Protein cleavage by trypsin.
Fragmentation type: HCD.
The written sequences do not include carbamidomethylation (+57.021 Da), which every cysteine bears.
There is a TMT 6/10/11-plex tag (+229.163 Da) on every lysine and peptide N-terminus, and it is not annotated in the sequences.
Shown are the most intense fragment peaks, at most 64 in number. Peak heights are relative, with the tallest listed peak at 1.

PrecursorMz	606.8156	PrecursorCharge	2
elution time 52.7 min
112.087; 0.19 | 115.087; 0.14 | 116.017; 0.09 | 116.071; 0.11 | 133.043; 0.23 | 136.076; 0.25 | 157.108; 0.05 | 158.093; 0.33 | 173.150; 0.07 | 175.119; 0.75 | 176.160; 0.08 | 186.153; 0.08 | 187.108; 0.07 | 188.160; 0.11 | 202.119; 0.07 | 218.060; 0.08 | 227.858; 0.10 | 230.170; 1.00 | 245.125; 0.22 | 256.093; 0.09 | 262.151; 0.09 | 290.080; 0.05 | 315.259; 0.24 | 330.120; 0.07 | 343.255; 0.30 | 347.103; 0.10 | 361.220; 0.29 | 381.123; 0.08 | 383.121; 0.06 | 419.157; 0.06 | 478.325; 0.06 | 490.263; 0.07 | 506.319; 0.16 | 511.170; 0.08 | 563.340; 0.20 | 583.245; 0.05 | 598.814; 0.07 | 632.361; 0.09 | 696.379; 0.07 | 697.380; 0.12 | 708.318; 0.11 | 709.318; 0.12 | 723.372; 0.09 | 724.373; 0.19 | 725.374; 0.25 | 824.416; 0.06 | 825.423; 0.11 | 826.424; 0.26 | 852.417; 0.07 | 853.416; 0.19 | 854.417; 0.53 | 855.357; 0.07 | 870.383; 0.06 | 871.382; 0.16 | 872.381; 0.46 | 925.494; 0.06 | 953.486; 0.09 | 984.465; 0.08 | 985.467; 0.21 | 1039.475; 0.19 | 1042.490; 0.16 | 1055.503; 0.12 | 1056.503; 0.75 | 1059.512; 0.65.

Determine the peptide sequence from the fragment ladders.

The precursor sits at m/z 606.8156 with charge 2+, so the neutral mass is 1211.617 Da.

y series, C-terminal end first, starting from the mass of water plus a proton (19.018):
y1 175.119: +156.101 = R
y2 262.151: +87.032 = S
y3 361.220: +99.069 = V
y4 490.263: +129.043 = E
y 870.383: +380.120 = an unassigned stretch
Remaining mass between the last y ion and MH+: 342.24 = L/I with the terminal +229.16

Here is the b series, read from the N-terminus and starting from a proton (1.007):
b1 343.255: +342.248 = L/I with the terminal +229.16
b2 506.319: +163.064 = Y
b3 563.340: +57.021 = G
b4 723.372: +160.032 = C(+57.02)
b5 852.417: +129.045 = E
Subtracting water and the last b ion from MH+: 342.20 = perhaps R + W (order unknown)

The peptide in the match is LYGCEVSR, at 1211.617 Da by calculation. The steps do not tell L from I, so the letters chosen there are not shown by the ladders.

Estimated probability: 0.99
Annotation: 112.087: R-NH3 immonium, 133.043: C(cam) immonium, 136.076: Y immonium, 157.108: y1-H2O, 158.093: y1-NH3, 175.119: y1, 230.170: intact tag, 245.125: y2-NH3, 262.151: y2, 315.259: a1, 343.255: b1, 347.103: internal-GCE, 361.220: y3, 381.123: internal-YGC, 478.325: a2, 490.263: y4, 506.319: b2, 563.340: b3, 723.372: b4, 824.416: a5, 852.417: b5, 870.383: y7